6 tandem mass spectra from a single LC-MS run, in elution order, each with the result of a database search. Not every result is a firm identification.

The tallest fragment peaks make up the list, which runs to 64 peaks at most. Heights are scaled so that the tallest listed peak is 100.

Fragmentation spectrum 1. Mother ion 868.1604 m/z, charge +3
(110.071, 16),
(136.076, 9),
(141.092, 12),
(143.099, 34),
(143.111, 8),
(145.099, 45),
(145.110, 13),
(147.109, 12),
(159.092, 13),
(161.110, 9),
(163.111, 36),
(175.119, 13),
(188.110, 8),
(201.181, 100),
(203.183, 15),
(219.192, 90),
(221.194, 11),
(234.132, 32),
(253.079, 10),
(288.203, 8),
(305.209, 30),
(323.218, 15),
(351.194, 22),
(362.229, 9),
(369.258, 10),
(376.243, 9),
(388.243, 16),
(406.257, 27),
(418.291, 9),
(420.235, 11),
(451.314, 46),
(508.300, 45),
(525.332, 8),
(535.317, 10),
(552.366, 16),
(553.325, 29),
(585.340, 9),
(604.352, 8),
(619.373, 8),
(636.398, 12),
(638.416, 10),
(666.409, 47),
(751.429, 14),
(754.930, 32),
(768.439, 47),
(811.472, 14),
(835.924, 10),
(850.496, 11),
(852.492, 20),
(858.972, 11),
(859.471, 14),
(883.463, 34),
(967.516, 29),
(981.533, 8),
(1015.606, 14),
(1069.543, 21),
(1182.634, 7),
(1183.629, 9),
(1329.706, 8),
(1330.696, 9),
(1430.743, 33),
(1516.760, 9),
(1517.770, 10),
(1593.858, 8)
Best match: [+304.2054]-K[+304.2054]YN[+0.9840]GPPLEIMVDQGK[+304.2054] - near certain
Mods: an iTRAQ 8-plex tag on the N-terminus, an iTRAQ 8-plex tag on K1, deamidation on N3 and an iTRAQ 8-plex tag on K15; Molecular formula: C96[13C]21H192N27[15N]3O33S; Bond coverage: 9 of 14; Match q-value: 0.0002
Annotation:
(110.071, 16) <none>,
(136.076, 9) <imm. Y>,
(141.092, 12) <none>,
(143.099, 34) <none>,
(143.111, 8) <none>,
(145.099, 45) <none>,
(145.110, 13) <none>,
(147.109, 12) <none>,
(159.092, 13) <none>,
(161.110, 9) <none>,
(163.111, 36) <none>,
(175.119, 13) <none>,
(188.110, 8) <none>,
(201.181, 100) <none>,
(203.183, 15) <none>,
(219.192, 90) <none>,
(221.194, 11) <none>,
(234.132, 32) <none>,
(253.079, 10) <none>,
(288.203, 8) <none>,
(305.209, 30) <intact tag>,
(323.218, 15) <none>,
(351.194, 22) <none>,
(362.229, 9) <none>,
(369.258, 10) <b1++>,
(376.243, 9) <none>,
(388.243, 16) <none>,
(406.257, 27) <none>,
(418.291, 9) <none>,
(420.235, 11) <none>,
(451.314, 46) <y1>,
(508.300, 45) <b3++>,
(525.332, 8) <none>,
(535.317, 10) <none>,
(552.366, 16) <none>,
(553.325, 29) <none>,
(585.340, 9) <b5++>,
(604.352, 8) <none>,
(619.373, 8) <y3-NH3>,
(636.398, 12) <y3>,
(638.416, 10) <none>,
(666.409, 47) <none>,
(751.429, 14) <y4>,
(754.930, 32) <b8++>,
(768.439, 47) <none>,
(811.472, 14) <b9++>,
(835.924, 10) <none>,
(850.496, 11) <y5>,
(852.492, 20) <none>,
(858.972, 11) <none>,
(859.471, 14) <none>,
(883.463, 34) <none>,
(967.516, 29) <none>,
(981.533, 8) <y6>,
(1015.606, 14) <b3>,
(1069.543, 21) <none>,
(1182.634, 7) <none>,
(1183.629, 9) <none>,
(1329.706, 8) <none>,
(1330.696, 9) <none>,
(1430.743, 33) <none>,
(1516.760, 9) <none>,
(1517.770, 10) <none>,
(1593.858, 8) <none>

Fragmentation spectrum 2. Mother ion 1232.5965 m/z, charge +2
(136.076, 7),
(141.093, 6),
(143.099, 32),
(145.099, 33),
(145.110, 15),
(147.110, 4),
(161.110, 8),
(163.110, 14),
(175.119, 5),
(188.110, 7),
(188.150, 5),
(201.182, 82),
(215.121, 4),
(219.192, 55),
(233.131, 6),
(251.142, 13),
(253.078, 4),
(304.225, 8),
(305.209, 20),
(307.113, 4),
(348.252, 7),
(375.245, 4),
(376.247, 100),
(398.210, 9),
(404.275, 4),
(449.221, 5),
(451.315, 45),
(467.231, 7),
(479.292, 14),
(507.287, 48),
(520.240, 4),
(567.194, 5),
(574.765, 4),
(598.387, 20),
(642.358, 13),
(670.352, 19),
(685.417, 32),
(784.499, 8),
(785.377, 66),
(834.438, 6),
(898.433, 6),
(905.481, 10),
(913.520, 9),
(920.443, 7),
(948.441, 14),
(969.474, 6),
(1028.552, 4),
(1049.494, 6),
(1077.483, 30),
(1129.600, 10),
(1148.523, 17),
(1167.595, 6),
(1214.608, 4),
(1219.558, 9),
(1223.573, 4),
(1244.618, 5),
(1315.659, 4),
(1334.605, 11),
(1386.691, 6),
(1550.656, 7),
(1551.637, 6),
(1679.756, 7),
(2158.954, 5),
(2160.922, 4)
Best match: [+304.2054]-AMYDYEAADTDEVSFK[+304.2054] with an M+1 precursor - near certain
Mods: an iTRAQ 8-plex tag on the N-terminus and an iTRAQ 8-plex tag on K16; Molecular formula: C95[13C]14H163N23[15N]2O37S; Bond coverage: 14 of 15; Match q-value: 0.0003
Annotation:
(136.076, 7) <imm. Y>,
(141.093, 6) <none>,
(143.099, 32) <none>,
(145.099, 33) <none>,
(145.110, 15) <none>,
(147.110, 4) <none>,
(161.110, 8) <none>,
(163.110, 14) <none>,
(175.119, 5) <none>,
(188.110, 7) <none>,
(188.150, 5) <none>,
(201.182, 82) <none>,
(215.121, 4) <none>,
(219.192, 55) <none>,
(233.131, 6) <none>,
(251.142, 13) <none>,
(253.078, 4) <none>,
(304.225, 8) <none>,
(305.209, 20) <intact tag>,
(307.113, 4) <none>,
(348.252, 7) <a1>,
(375.245, 4) <none>,
(376.247, 100) <b1>,
(398.210, 9) <none>,
(404.275, 4) <none>,
(449.221, 5) <none>,
(451.315, 45) <y1>,
(467.231, 7) <none>,
(479.292, 14) <a2>,
(507.287, 48) <b2>,
(520.240, 4) <none>,
(567.194, 5) <none>,
(574.765, 4) <none>,
(598.387, 20) <y2>,
(642.358, 13) <a3>,
(670.352, 19) <b3>,
(685.417, 32) <y3>,
(784.499, 8) <none>,
(785.377, 66) <b4>,
(834.438, 6) <none>,
(898.433, 6) <none>,
(905.481, 10) <none>,
(913.520, 9) <y5>,
(920.443, 7) <a5>,
(948.441, 14) <b5>,
(969.474, 6) <none>,
(1028.552, 4) <y6>,
(1049.494, 6) <a6>,
(1077.483, 30) <b6>,
(1129.600, 10) <y7>,
(1148.523, 17) <b7>,
(1167.595, 6) <none>,
(1214.608, 4) <none>,
(1219.558, 9) <b8>,
(1223.573, 4) <precursor-NH3++>,
(1244.618, 5) <y8>,
(1315.659, 4) <y9>,
(1334.605, 11) <none>,
(1386.691, 6) <y10>,
(1550.656, 7) <b11>,
(1551.637, 6) <none>,
(1679.756, 7) <none>,
(2158.954, 5) <none>,
(2160.922, 4) <none>

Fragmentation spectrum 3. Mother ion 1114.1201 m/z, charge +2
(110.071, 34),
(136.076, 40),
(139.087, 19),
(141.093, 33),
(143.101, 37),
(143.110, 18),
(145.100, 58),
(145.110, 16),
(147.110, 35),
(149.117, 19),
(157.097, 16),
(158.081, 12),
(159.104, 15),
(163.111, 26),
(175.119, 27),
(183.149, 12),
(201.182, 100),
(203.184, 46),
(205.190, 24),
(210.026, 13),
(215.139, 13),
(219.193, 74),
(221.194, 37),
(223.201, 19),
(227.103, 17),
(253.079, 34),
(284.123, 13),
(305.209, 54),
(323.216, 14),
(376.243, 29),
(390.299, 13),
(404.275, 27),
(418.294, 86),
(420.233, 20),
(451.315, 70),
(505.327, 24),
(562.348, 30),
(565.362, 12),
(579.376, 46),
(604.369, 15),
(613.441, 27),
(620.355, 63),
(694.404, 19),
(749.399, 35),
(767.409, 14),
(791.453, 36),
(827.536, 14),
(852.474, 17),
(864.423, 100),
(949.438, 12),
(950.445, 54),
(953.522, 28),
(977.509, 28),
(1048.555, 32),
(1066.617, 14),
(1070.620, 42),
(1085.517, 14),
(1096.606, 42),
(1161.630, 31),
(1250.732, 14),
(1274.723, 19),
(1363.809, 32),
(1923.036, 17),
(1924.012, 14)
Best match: [+304.2054]-LSDEN[+0.9840]LALITSADQK[+304.2054] - near certain
Mods: an iTRAQ 8-plex tag on the N-terminus, deamidation on N5 and an iTRAQ 8-plex tag on K15; Molecular formula: C82[13C]14H163N23[15N]2O34; Bond coverage: 13 of 14; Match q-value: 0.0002
Annotation:
(110.071, 34) <none>,
(136.076, 40) <none>,
(139.087, 19) <none>,
(141.093, 33) <none>,
(143.101, 37) <none>,
(143.110, 18) <none>,
(145.100, 58) <none>,
(145.110, 16) <none>,
(147.110, 35) <none>,
(149.117, 19) <none>,
(157.097, 16) <none>,
(158.081, 12) <none>,
(159.104, 15) <none>,
(163.111, 26) <none>,
(175.119, 27) <none>,
(183.149, 12) <none>,
(201.182, 100) <none>,
(203.184, 46) <none>,
(205.190, 24) <none>,
(210.026, 13) <none>,
(215.139, 13) <none>,
(219.193, 74) <none>,
(221.194, 37) <none>,
(223.201, 19) <none>,
(227.103, 17) <none>,
(253.079, 34) <none>,
(284.123, 13) <none>,
(305.209, 54) <none>,
(323.216, 14) <none>,
(376.243, 29) <none>,
(390.299, 13) <a1>,
(404.275, 27) <none>,
(418.294, 86) <b1>,
(420.233, 20) <none>,
(451.315, 70) <y1>,
(505.327, 24) <b2>,
(562.348, 30) <y2-NH3>,
(565.362, 12) <none>,
(579.376, 46) <y2>,
(604.369, 15) <none>,
(613.441, 27) <none>,
(620.355, 63) <b3>,
(694.404, 19) <y3>,
(749.399, 35) <b4>,
(767.409, 14) <none>,
(791.453, 36) <none>,
(827.536, 14) <none>,
(852.474, 17) <y5>,
(864.423, 100) <b5>,
(949.438, 12) <none>,
(950.445, 54) <none>,
(953.522, 28) <y6>,
(977.509, 28) <b6>,
(1048.555, 32) <b7>,
(1066.617, 14) <y7>,
(1070.620, 42) <none>,
(1085.517, 14) <none>,
(1096.606, 42) <none>,
(1161.630, 31) <b8>,
(1250.732, 14) <y9>,
(1274.723, 19) <b9>,
(1363.809, 32) <y10>,
(1923.036, 17) <none>,
(1924.012, 14) <none>

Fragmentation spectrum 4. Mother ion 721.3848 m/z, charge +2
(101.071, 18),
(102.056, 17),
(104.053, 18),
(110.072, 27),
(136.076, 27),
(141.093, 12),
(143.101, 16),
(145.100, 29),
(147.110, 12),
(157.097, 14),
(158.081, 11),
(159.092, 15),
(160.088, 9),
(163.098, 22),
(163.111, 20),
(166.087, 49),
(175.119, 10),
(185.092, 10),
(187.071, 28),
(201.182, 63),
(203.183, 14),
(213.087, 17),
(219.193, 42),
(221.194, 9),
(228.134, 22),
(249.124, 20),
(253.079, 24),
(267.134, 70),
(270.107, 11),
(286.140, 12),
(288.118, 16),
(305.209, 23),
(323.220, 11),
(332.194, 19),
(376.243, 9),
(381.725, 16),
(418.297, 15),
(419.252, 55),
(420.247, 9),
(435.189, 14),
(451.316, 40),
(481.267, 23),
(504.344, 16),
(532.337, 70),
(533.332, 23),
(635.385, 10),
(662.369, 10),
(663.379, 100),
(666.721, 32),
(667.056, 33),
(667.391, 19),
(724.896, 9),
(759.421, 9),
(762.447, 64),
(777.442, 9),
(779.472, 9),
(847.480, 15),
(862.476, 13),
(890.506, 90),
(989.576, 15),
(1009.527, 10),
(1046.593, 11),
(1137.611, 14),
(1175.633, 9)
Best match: [+304.2054]-NIMVQVGETF - near certain
Mods: an iTRAQ 8-plex tag on the N-terminus; Molecular formula: C57[13C]7H104N15[15N]O19S; Bond coverage: 9 of 9; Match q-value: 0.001
Annotation:
(101.071, 18) <imm. Q>,
(102.056, 17) <imm. E>,
(104.053, 18) <imm. M>,
(110.072, 27) <none>,
(136.076, 27) <none>,
(141.093, 12) <none>,
(143.101, 16) <none>,
(145.100, 29) <none>,
(147.110, 12) <none>,
(157.097, 14) <int. VG>,
(158.081, 11) <none>,
(159.092, 15) <none>,
(160.088, 9) <none>,
(163.098, 22) <none>,
(163.111, 20) <none>,
(166.087, 49) <y1>,
(175.119, 10) <none>,
(185.092, 10) <none>,
(187.071, 28) <int. GE>,
(201.182, 63) <none>,
(203.183, 14) <none>,
(213.087, 17) <none>,
(219.193, 42) <none>,
(221.194, 9) <none>,
(228.134, 22) <int. VQ>,
(249.124, 20) <y2-H2O>,
(253.079, 24) <none>,
(267.134, 70) <y2>,
(270.107, 11) <int. GET-H2O>,
(286.140, 12) <int. VGE>,
(288.118, 16) <int. GET>,
(305.209, 23) <none>,
(323.220, 11) <none>,
(332.194, 19) <none>,
(376.243, 9) <none>,
(381.725, 16) <none>,
(418.297, 15) <none>,
(419.252, 55) <b1>,
(420.247, 9) <none>,
(435.189, 14) <y4-H2O>,
(451.316, 40) <none>,
(481.267, 23) <none>,
(504.344, 16) <a2>,
(532.337, 70) <b2>,
(533.332, 23) <none>,
(635.385, 10) <a3>,
(662.369, 10) <none>,
(663.379, 100) <b3>,
(666.721, 32) <none>,
(667.056, 33) <none>,
(667.391, 19) <none>,
(724.896, 9) <none>,
(759.421, 9) <none>,
(762.447, 64) <b4>,
(777.442, 9) <none>,
(779.472, 9) <none>,
(847.480, 15) <none>,
(862.476, 13) <none>,
(890.506, 90) <b5>,
(989.576, 15) <b6>,
(1009.527, 10) <none>,
(1046.593, 11) <b7>,
(1137.611, 14) <none>,
(1175.633, 9) <b8>

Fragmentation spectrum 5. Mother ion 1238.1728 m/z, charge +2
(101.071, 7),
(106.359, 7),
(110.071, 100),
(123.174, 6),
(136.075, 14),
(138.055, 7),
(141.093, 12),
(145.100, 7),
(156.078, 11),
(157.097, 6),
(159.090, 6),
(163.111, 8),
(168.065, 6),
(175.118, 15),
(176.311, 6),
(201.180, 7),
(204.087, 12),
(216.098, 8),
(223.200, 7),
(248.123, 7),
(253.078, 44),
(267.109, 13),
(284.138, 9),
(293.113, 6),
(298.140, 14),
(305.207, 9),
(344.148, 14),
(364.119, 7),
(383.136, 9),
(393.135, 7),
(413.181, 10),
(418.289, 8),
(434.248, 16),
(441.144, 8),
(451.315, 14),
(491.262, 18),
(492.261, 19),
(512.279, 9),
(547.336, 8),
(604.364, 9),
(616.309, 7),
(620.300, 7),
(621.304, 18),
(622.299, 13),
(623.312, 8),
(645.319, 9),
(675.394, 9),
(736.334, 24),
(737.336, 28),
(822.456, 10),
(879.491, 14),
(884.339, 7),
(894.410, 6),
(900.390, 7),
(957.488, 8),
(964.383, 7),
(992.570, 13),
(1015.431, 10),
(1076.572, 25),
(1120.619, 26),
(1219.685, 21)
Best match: [+304.2054]-ELGAFGLQVPAELGGVGLTNTQ - very likely
Mods: an iTRAQ 8-plex tag on the N-terminus; Molecular formula: C103[13C]7H179N28[15N]O35; Bond coverage: 10 of 21; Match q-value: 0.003
Annotation:
(101.071, 7) <imm. Q>,
(106.359, 7) <none>,
(110.071, 100) <none>,
(123.174, 6) <none>,
(136.075, 14) <none>,
(138.055, 7) <none>,
(141.093, 12) <none>,
(145.100, 7) <none>,
(156.078, 11) <none>,
(157.097, 6) <none>,
(159.090, 6) <none>,
(163.111, 8) <none>,
(168.065, 6) <none>,
(175.118, 15) <none>,
(176.311, 6) <none>,
(201.180, 7) <none>,
(204.087, 12) <none>,
(216.098, 8) <none>,
(223.200, 7) <none>,
(248.123, 7) <y2>,
(253.078, 44) <none>,
(267.109, 13) <none>,
(284.138, 9) <none>,
(293.113, 6) <none>,
(298.140, 14) <none>,
(305.207, 9) <none>,
(344.148, 14) <y3-H2O>,
(364.119, 7) <none>,
(383.136, 9) <none>,
(393.135, 7) <none>,
(413.181, 10) <none>,
(418.289, 8) <none>,
(434.248, 16) <b1>,
(441.144, 8) <none>,
(451.315, 14) <none>,
(491.262, 18) <none>,
(492.261, 19) <none>,
(512.279, 9) <none>,
(547.336, 8) <b2>,
(604.364, 9) <b3>,
(616.309, 7) <none>,
(620.300, 7) <none>,
(621.304, 18) <none>,
(622.299, 13) <none>,
(623.312, 8) <none>,
(645.319, 9) <none>,
(675.394, 9) <b4>,
(736.334, 24) <none>,
(737.336, 28) <none>,
(822.456, 10) <b5>,
(879.491, 14) <b6>,
(884.339, 7) <none>,
(894.410, 6) <none>,
(900.390, 7) <none>,
(957.488, 8) <none>,
(964.383, 7) <none>,
(992.570, 13) <b7>,
(1015.431, 10) <none>,
(1076.572, 25) <none>,
(1120.619, 26) <b8>,
(1219.685, 21) <b9>

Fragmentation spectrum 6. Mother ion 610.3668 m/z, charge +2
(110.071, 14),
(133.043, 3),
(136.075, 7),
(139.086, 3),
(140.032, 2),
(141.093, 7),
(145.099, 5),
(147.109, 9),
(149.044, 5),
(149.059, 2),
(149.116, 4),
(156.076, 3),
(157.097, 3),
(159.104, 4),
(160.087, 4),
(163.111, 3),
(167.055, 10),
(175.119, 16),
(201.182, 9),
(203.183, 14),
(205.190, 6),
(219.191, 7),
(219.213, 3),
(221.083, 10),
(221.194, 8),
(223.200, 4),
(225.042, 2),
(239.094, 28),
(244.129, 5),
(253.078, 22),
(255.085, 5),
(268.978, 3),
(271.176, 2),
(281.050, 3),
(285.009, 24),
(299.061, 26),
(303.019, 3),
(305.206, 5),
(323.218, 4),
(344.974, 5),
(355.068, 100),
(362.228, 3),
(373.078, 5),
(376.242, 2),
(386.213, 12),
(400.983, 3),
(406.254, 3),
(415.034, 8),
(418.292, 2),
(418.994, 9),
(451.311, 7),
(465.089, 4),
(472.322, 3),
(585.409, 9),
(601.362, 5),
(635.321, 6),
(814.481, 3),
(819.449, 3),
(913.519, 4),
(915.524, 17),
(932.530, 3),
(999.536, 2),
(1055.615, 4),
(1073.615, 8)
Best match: [+304.2054]-TNDIALIR - toss-up; alternatively [+304.2054]-TNDLALIR - toss-up
Annotation, taking the likeliest candidate:
(110.071, 14) <none>,
(133.043, 3) <none>,
(136.075, 7) <none>,
(139.086, 3) <none>,
(140.032, 2) <none>,
(141.093, 7) <none>,
(145.099, 5) <none>,
(147.109, 9) <none>,
(149.044, 5) <none>,
(149.059, 2) <none>,
(149.116, 4) <none>,
(156.076, 3) <none>,
(157.097, 3) <none>,
(159.104, 4) <none>,
(160.087, 4) <none>,
(163.111, 3) <none>,
(167.055, 10) <none>,
(175.119, 16) <y1>,
(201.182, 9) <none>,
(203.183, 14) <none>,
(205.190, 6) <none>,
(219.191, 7) <none>,
(219.213, 3) <none>,
(221.083, 10) <none>,
(221.194, 8) <none>,
(223.200, 4) <none>,
(225.042, 2) <none>,
(239.094, 28) <none>,
(244.129, 5) <none>,
(253.078, 22) <none>,
(255.085, 5) <none>,
(268.978, 3) <none>,
(271.176, 2) <y2-NH3>,
(281.050, 3) <none>,
(285.009, 24) <none>,
(299.061, 26) <none>,
(303.019, 3) <none>,
(305.206, 5) <none>,
(323.218, 4) <none>,
(344.974, 5) <none>,
(355.068, 100) <none>,
(362.228, 3) <none>,
(373.078, 5) <none>,
(376.242, 2) <none>,
(386.213, 12) <none>,
(400.983, 3) <none>,
(406.254, 3) <b1>,
(415.034, 8) <none>,
(418.292, 2) <none>,
(418.994, 9) <none>,
(451.311, 7) <none>,
(465.089, 4) <none>,
(472.322, 3) <y4>,
(585.409, 9) <y5>,
(601.362, 5) <precursor-H2O++>,
(635.321, 6) <b3>,
(814.481, 3) <y7>,
(819.449, 3) <b5>,
(913.519, 4) <none>,
(915.524, 17) <b6-NH3>,
(932.530, 3) <b6>,
(999.536, 2) <none>,
(1055.615, 4) <none>,
(1073.615, 8) <none>

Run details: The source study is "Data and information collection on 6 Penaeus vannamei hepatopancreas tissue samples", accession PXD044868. The specimen is from Penaeus vannamei. Recorded for this sample: material: hepatopancreas; treatment: white spot syndrome virus infection; time: 12 h post infection. Cleaved with trypsin. Analysis was carried out on Q Exactive HF.